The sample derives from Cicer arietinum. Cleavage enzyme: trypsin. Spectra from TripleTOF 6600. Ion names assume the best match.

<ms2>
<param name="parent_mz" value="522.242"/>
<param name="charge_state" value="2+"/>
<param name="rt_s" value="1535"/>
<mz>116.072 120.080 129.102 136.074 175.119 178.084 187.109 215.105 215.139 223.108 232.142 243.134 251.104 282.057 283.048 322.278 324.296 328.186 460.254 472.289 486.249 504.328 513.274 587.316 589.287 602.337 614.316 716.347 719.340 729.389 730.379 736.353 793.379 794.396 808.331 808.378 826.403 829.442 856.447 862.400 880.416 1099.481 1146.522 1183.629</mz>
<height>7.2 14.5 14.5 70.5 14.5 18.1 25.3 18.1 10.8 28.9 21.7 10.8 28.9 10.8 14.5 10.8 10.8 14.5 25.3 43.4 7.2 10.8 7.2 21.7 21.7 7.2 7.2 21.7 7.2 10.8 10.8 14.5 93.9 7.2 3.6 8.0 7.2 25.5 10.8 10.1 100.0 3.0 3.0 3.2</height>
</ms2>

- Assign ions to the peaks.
    120.080 imm F
  136.074 imm Y
  175.119 y(1)
  215.139 internal-EL-28
  223.108 a(2)
  232.142 y(2)
  243.134 internal-EL
  251.104 b(2)
  460.254 y(4)
  589.287 y(5)
  719.340 y(6)-17
  736.353 y(6)
  793.379 y(7)
  862.400 y(8)-18
  880.416 y(8)

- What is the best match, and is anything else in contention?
    YSGFELDGR - 99%

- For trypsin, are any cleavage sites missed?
  None.

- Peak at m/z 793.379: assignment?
  m/z 793.379 is labelled y(7), which refers to the last 7 residues (GFELDGR), charge 1+.